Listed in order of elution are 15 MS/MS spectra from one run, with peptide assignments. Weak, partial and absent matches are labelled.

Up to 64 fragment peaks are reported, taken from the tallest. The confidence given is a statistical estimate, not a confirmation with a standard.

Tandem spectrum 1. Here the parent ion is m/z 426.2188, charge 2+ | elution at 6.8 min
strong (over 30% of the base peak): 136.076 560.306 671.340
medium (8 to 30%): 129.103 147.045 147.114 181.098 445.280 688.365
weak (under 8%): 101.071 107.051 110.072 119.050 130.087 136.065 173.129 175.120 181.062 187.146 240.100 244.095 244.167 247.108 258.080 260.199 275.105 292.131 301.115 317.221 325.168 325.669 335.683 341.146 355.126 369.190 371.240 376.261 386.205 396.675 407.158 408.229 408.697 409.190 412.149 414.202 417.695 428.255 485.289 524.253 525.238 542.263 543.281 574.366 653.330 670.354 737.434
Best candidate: YQDQGLK
How sure: 0.99
Mods: none; From protein: Copper-exporting P-type ATPase (DEACI_1058, A0A8S0Y287); Species: Acididesulfobacillus acetoxydans; Observed mass: 850.423 Da; Order taken from the database: none
Fragment annotation: 101.071 -> immonium Q, 129.103 -> y1-H2O, 130.087 -> y1-NH3, 136.076 -> immonium Y, 147.114 -> y1, 244.095 -> int QD, 260.199 -> y2, 275.105 -> b2-NH3, 292.131 -> b2, 301.115 -> int DQG, 317.221 -> y3, 335.683 -> y6-H2O++, 407.158 -> b3, 414.202 -> int DQGL, 428.255 -> y4-NH3, 445.280 -> y4, 543.281 -> y5-NH3, 560.306 -> y5, 670.354 -> y6-H2O, 671.340 -> y6-NH3, 688.365 -> y6

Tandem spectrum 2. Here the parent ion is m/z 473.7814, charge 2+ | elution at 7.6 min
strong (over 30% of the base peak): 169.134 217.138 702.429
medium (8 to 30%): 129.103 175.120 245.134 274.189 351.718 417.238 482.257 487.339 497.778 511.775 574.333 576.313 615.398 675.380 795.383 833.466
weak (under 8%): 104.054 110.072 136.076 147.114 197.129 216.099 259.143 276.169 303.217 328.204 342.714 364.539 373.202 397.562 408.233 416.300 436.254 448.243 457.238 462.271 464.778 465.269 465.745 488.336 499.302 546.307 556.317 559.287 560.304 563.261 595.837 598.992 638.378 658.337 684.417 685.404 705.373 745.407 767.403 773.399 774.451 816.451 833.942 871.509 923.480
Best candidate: LMSQALRK
How sure: 0.99
Mods: none; From protein: Protein RecA (recA, A0A8S0WQA3); Species: Acididesulfobacillus acetoxydans; Observed mass: 945.548 Da; Order taken from the database: none
Fragment annotation: 104.054 -> immonium M, 129.103 -> y1-H2O, 147.114 -> y1, 216.099 -> int SQ, 217.138 -> a2, 245.134 -> b2, 303.217 -> y2, 342.714 -> y6-H2O++, 351.718 -> y6++, 408.233 -> y7-H2O++, 416.300 -> y3, 417.238 -> y7++, 464.778 -> parent-H2O++, 465.269 -> parent-NH3++, 487.339 -> y4, 615.398 -> y5, 684.417 -> y6-H2O, 685.404 -> y6-NH3, 702.429 -> y6, 816.451 -> y7-NH3, 833.466 -> y7
Likely also present: VKGTVDREHPVVNSVTR, 4+, precursor 474.01. Ions: 175.120 -> y1, 276.169 -> y2, 462.271 -> y4, 576.313 -> y5, 675.380 -> y6, 774.451 -> y7, 871.509 -> y8

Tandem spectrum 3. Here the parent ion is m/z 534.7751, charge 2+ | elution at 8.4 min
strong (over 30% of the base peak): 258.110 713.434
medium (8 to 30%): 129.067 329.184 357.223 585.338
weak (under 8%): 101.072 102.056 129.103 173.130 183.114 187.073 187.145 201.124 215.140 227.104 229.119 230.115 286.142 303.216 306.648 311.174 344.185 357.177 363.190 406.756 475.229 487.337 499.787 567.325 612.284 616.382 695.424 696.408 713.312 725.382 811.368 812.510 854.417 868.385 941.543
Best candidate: TLELHEGNR
How sure: 0.90
Mods: none; From protein: ErfK/YbiS/YcfS/YnhG protein (DEACI_0518, A0A8S0WL82); Species: Acididesulfobacillus acetoxydans; Observed mass: 1067.536 Da; Order taken from the database: T1-L2, E6-R9
Fragment annotation: 102.056 -> immonium E, 187.145 -> a2, 215.140 -> b2, 306.648 -> y5++, 344.185 -> b3, 363.190 -> y6++, 475.229 -> y4, 612.284 -> y5, 854.417 -> y7
Likely also present: AGEVPEAIRK, 2+, precursor 535.31. Ions: 129.067 -> b2, 258.110 -> b3, 303.216 -> y2, 357.177 -> b4, 487.337 -> y4, 616.382 -> y5, 713.434 -> y6, 941.543 -> y8

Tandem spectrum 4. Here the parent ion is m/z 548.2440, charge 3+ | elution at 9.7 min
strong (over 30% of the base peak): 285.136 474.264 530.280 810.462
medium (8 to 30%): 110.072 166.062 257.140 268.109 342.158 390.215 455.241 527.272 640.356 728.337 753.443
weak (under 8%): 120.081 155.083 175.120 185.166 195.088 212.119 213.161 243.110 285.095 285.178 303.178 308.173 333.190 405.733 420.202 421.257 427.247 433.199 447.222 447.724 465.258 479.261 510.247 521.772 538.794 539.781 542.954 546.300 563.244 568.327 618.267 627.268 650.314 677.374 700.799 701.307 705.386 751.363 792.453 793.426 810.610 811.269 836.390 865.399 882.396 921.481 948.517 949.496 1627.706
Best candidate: AGNFQMEHP[Oxidation]SHSER
How sure: 0.30
Close rivals: AGNFQMEHPSH[Oxidation]SER 0.30; AGNFQM[Oxidation]EHPSHSER 0.25
The peaks do not settle the modification site.
From protein: 2Fe-2S ferredoxin-type iron-sulfur binding domain protein (DEACI_1302, A0A8S0WPD4); Species: Acididesulfobacillus acetoxydans; Observed mass: 1641.710 Da
Fragment annotation (first sequence): 110.072 -> immonium H, 120.081 -> immonium F, 175.120 -> y1, 243.110 -> b3, 433.199 -> y7++, 510.247 -> y4-H2O, 563.244 -> y9++, 618.267 -> y10-H2O++, 627.268 -> y10++, 700.799 -> y11++, 728.337 -> y6, 865.399 -> y7
Likely also present: FHGLLHSGAR, 2+, precursor 547.80. Ions: 285.136 -> b2, 303.178 -> y3, 342.158 -> b3, 455.241 -> b4, 527.272 -> y5, 568.327 -> b5, 640.356 -> y6, 705.386 -> b6, 753.443 -> y7, 810.462 -> y8

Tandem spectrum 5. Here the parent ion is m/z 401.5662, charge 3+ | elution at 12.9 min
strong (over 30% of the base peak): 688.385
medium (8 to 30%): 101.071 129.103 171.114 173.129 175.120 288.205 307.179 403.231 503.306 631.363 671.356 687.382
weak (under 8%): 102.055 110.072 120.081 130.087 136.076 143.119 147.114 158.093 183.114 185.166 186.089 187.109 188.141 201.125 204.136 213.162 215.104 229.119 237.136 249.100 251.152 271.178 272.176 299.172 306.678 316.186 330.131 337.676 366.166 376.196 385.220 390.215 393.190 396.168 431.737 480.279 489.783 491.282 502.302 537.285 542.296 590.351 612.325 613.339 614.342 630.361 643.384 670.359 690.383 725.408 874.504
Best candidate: AGVLHLHVGGSR
How sure: 0.90
Mods: none; From protein: Isoaspartyl dipeptidase (DEACI_1380, A0A8S0WFH6); Species: Acididesulfobacillus acetoxydans; Observed mass: 1201.677 Da; Order taken from the database: A1-L4, H7-V8, G9-S11
Fragment annotation: 101.071 -> a2, 110.072 -> immonium H, 158.093 -> y1-NH3, 175.120 -> y1, 376.196 -> y4, 431.737 -> y8++, 612.325 -> y6, 725.408 -> y7
Likely also present: IGQVDLR, 2+, precursor 400.74. Ions: 171.114 -> b2, 288.205 -> y2, 299.172 -> b3, 403.231 -> y3, 502.302 -> y4, 630.361 -> y5, 687.382 -> y6

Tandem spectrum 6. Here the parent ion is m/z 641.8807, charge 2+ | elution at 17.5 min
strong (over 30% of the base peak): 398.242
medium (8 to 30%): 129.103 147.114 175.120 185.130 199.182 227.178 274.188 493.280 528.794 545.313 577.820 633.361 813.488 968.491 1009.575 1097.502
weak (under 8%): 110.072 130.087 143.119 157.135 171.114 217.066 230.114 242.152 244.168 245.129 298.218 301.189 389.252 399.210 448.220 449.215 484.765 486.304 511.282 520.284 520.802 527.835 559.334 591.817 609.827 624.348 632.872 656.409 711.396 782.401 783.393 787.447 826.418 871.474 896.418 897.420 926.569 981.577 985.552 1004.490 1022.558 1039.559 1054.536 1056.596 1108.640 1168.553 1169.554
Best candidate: LIAPSIEREVR
How sure: 0.99
Mods: none; From protein: Protein tex (DEACI_0626, A0A8S0WX42); Species: Acididesulfobacillus acetoxydans; Observed mass: 1281.747 Da; Order taken from the database: P4-E7, R8-E9
Fragment annotation: 175.120 -> y1, 199.182 -> a2, 227.178 -> b2, 274.188 -> y2, 298.218 -> b3, 484.765 -> y8-NH3++, 493.280 -> y8++, 520.284 -> y9-NH3++, 528.794 -> y9++, 559.334 -> y4, 632.872 -> parent-H2O++, 633.361 -> parent-NH3++, 871.474 -> y7-NH3, 981.577 -> a9, 985.552 -> y8, 1009.575 -> b9, 1039.559 -> y9-NH3, 1056.596 -> y9, 1108.640 -> b10

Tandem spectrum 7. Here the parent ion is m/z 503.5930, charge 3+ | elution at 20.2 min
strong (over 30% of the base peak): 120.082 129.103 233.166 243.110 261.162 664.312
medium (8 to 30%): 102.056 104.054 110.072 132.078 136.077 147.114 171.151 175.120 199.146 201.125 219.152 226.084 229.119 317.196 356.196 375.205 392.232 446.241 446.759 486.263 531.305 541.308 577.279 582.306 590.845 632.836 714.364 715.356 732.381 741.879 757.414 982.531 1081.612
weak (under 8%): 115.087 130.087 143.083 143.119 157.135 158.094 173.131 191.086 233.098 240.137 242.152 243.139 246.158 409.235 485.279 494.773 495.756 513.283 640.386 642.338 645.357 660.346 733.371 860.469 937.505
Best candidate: GKTMLNSISMEAAR
How sure: 0.99
Mods: none; From protein: Pterin binding enzyme (DEACI_1429, A0A8S0XB51); Species: Acididesulfobacillus acetoxydans; Observed mass: 1507.757 Da; Order taken from the database: G1-L5, N6-S7
Fragment annotation: 102.056 -> immonium E, 104.054 -> immonium M, 158.094 -> y1-NH3, 175.120 -> y1, 246.158 -> y2, 317.196 -> y3, 446.241 -> y4, 513.283 -> b5-H2O, 531.305 -> b5, 577.279 -> y5, 664.312 -> y6, 714.364 -> b7-H2O, 715.356 -> b7-NH3, 732.381 -> b7

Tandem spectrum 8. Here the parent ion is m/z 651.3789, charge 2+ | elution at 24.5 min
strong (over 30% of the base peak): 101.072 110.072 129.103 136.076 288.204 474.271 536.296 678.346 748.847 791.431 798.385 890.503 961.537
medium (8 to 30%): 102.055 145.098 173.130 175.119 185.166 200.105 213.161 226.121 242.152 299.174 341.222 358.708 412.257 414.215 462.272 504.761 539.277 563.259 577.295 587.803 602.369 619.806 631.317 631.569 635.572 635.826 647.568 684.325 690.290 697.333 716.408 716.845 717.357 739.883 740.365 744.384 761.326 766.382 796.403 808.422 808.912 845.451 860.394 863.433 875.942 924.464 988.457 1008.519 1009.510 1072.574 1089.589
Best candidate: VLQAVLTDSSLR
How sure: 0.99
Mods: none; From protein: 3-isopropylmalate dehydrogenase (leuB, A0A8S0W8A3); Species: Acididesulfobacillus acetoxydans; Observed mass: 1300.743 Da; Order taken from the database: V1-L2
Fragment annotation: 101.072 -> immonium Q, 175.119 -> y1, 185.166 -> a2, 213.161 -> b2, 288.204 -> y2, 299.174 -> int QAV, 341.222 -> b3, 412.257 -> b4, 462.272 -> y4, 536.296 -> y10-H2O++, 577.295 -> y5, 678.346 -> y6, 791.431 -> y7, 890.503 -> y8, 961.537 -> y9, 1072.574 -> y10-NH3, 1089.589 -> y10
Likely also present: RAGEM[Oxidation]EAVQHLEEVYENKGEIR, 4+, precursor 651.57. Ions: 414.215 -> b4, 474.271 -> y4, 602.369 -> y5, 690.290 -> b6, 716.408 -> y6, 761.326 -> b7, 845.451 -> y7, 860.394 -> b8, 988.457 -> b9, 1008.519 -> y8

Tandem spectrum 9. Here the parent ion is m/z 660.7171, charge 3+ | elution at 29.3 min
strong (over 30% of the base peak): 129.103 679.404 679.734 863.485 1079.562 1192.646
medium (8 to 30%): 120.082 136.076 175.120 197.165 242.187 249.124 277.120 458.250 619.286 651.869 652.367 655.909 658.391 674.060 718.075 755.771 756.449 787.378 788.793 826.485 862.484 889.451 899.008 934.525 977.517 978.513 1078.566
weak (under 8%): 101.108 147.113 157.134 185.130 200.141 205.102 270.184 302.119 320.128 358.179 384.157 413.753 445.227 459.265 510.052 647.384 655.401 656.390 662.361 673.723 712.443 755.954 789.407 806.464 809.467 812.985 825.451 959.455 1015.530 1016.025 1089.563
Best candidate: LAGDNSLTVVAPVLAVERR
How sure: 0.60
Observed mass: 1979.129 Da
Fragment annotation: 157.134 -> a2, 175.120 -> y1, 185.130 -> b2, 655.401 -> y12++

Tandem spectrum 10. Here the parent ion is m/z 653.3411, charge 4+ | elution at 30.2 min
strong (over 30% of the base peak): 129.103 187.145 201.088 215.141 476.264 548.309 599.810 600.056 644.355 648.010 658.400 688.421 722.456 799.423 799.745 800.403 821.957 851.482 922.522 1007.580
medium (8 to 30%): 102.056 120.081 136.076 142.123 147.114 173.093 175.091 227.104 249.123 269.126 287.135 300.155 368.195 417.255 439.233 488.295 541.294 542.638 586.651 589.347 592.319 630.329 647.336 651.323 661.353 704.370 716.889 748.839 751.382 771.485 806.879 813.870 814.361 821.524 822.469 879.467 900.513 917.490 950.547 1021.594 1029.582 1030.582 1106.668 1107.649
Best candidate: LTPEM[Oxidation]EQFKYEVAQEIGIANRK
How sure: 0.90
Mods: oxidation on M5; From protein: Small acid-soluble spore protein, alpha/beta-type, conserved site (DEACI_0850, A0A8S0X0S5); Species: Acididesulfobacillus acetoxydans; Observed mass: 2609.335 Da; Order taken from the database: L1-T2, P3-Q14, G17-I18, N20-R21
Fragment annotation: 102.056 -> immonium E, 120.081 -> immonium F, 129.103 -> y1-H2O, 136.076 -> immonium Y, 147.114 -> y1, 187.145 -> a2, 215.141 -> b2, 417.255 -> y3, 488.295 -> y4, 658.400 -> y6, 771.485 -> y7, 900.513 -> y8

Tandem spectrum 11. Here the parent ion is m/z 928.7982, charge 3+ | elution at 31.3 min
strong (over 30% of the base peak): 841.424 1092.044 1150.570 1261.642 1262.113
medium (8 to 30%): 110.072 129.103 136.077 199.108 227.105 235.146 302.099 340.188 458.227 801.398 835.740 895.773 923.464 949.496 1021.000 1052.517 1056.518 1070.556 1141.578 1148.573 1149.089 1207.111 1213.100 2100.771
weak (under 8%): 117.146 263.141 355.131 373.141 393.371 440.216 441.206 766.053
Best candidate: VYPEIAANAMHLYFTADETSKKER
How sure: 0.90
Mods: none; From protein: Protein FixC (DEACI_2543, A0A8S0VXG4); Species: Acididesulfobacillus acetoxydans; Observed mass: 2783.373 Da; Order taken from the database: N8-R24
Fragment annotation: 110.072 -> immonium H, 136.077 -> immonium Y, 199.108 -> int PE-CO, 227.105 -> int PE, 235.146 -> a2, 263.141 -> b2, 340.188 -> int PEI, 841.424 -> b8-NH3, 895.773 -> y23+++, 1021.000 -> y17++, 1056.518 -> y18++, 1092.044 -> y19++, 1148.573 -> y20++, 1213.100 -> y21++, 1261.642 -> y22++

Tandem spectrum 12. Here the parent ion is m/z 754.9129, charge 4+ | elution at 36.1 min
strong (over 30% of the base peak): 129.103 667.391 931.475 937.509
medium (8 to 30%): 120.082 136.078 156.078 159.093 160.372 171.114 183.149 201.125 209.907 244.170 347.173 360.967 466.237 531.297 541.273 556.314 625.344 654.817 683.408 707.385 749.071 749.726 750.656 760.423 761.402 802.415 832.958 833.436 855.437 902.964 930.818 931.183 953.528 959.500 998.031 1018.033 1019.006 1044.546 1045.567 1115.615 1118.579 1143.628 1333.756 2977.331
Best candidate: QLRDGDFVIVPTGVGEPPTLLTALSHQR
How sure: 0.60
Observed mass: 3015.622 Da
Fragment annotation: 120.082 -> immonium F, 466.237 -> b8++, 625.344 -> y18+++, 667.391 -> y12++, 750.656 -> parent-NH3++++, 760.423 -> y14++, 833.436 -> b16-H2O++, 931.475 -> b8, 937.509 -> y18++, 1044.546 -> b9, 1143.628 -> b10, 1333.756 -> y12

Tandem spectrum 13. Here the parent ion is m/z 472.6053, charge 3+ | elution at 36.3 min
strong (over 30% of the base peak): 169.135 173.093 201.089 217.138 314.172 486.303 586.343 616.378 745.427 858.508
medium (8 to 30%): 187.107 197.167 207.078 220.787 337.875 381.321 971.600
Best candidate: LMAELLEELAKR
How sure: 0.90
Mods: none; From protein: HEPN (DEACI_0238, A0A8S0WDW1); Species: Acididesulfobacillus acetoxydans; Observed mass: 1414.794 Da; Order taken from the database: L1-M2, A3-E4, E8-R12
Fragment annotation: 173.093 -> int AE-CO, 201.089 -> int AE, 217.138 -> a2, 314.172 -> int AEL, 486.303 -> y8++, 586.343 -> y10++, 616.378 -> y5, 745.427 -> y6, 858.508 -> y7, 971.600 -> y8

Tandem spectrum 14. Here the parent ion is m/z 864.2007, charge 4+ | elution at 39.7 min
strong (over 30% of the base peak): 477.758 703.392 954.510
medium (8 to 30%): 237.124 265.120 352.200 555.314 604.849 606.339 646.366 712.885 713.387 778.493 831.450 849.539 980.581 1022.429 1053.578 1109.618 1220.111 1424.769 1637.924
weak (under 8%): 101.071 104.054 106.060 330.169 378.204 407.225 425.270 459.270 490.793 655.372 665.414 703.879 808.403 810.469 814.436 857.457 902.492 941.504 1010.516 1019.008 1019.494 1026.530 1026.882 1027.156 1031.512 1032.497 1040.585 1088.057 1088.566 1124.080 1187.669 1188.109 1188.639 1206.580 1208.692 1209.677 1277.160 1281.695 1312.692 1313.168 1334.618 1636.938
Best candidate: TYLPGLSKDIVMVPLMHDSPDELAQPFGQVR
How sure: 0.90
Mods: none; From protein: nitrate reductase (quinone) (DEACI_1355, A0A8S0WF62); Species: Acididesulfobacillus acetoxydans; Observed mass: 3452.774 Da; Order taken from the database: T1-Y2, P4-V11, M12-V13, P14-E22, G28-R31
Fragment annotation: 101.071 -> immonium Q, 104.054 -> immonium M, 237.124 -> a2, 265.120 -> b2, 352.200 -> y6++, 378.204 -> b3, 459.270 -> y4, 606.339 -> y5, 703.392 -> y6, 831.450 -> y7, 902.492 -> y8, 1019.008 -> y18++, 1187.669 -> b11, 1220.111 -> b22++
Likely also present: VVNRPVIAMEVTDIVPPWNEAIK, 3+, precursor 864.15. Ions: 665.414 -> b6, 778.493 -> b7, 849.539 -> b8, 857.457 -> y7, 954.510 -> y8, 980.581 -> b9, 1053.578 -> y9, 1109.618 -> b10, 1208.692 -> b11, 1281.695 -> y11, 1424.769 -> b13

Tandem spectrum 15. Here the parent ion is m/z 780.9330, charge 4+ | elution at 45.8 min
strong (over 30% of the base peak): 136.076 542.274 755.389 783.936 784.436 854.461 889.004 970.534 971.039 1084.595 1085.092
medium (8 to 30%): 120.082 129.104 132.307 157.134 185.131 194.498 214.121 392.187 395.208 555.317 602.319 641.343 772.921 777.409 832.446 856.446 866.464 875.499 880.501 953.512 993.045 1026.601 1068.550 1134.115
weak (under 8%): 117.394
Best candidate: IAVLDRTKEPGSLGEPLYLDVVNVFYGR
How sure: 0.90
Mods: none; From protein: Pyruvate:ferredoxin oxidoreductase (DEACI_1060, A0A8S0XVN2); Species: Acididesulfobacillus acetoxydans; Observed mass: 3119.703 Da; Order taken from the database: I1-A2, V3-E9, P10-E15, Y26-R28
Fragment annotation: 120.082 -> immonium F, 136.076 -> immonium Y, 157.134 -> a2, 185.131 -> b2, 214.121 -> int VN, 392.187 -> int YLD, 395.208 -> y3, 542.274 -> y4, 555.317 -> b16+++, 602.319 -> int PLYLD, 641.343 -> y5, 755.389 -> y6, 783.936 -> b15++, 784.436 -> b15++ 13C, 832.446 -> b16++, 854.461 -> y7, 880.501 -> b17-NH3++, 889.004 -> b17++, 953.512 -> y8, 970.534 -> b18++, 971.039 -> b18++ 13C, 1026.601 -> b9, 1068.550 -> y9, 1084.595 -> b20++, 1085.092 -> b20++ 13C, 1134.115 -> b21++

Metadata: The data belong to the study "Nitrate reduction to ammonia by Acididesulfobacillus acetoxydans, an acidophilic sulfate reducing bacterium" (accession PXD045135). organism=Acididesulfobacillus acetoxydans. Sample conditions: strain: DSM 29876; material: cells; medium: anoxic basal medium with glycerol and yeast extract; time: mid-exponential phase; treatment: nitrate as electron acceptor (20 mM nitrate). Cleaved with trypsin. Fragmentation: HCD; instrument: Orbitrap Exploris 480.